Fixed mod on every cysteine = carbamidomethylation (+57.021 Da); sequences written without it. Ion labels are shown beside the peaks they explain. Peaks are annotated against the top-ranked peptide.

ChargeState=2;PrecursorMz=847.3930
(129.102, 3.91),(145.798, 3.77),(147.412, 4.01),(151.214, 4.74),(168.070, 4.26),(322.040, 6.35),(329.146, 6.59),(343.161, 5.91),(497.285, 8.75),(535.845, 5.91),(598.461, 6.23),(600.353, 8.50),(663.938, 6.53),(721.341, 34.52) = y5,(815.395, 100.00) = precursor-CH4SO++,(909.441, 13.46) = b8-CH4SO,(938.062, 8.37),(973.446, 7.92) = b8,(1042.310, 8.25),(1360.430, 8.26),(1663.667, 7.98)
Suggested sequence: TM(+15.99)IENRPDWCLSR (prob. 60%)

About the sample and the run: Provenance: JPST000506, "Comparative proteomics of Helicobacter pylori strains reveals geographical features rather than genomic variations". Proteins were cut into peptides with trypsin.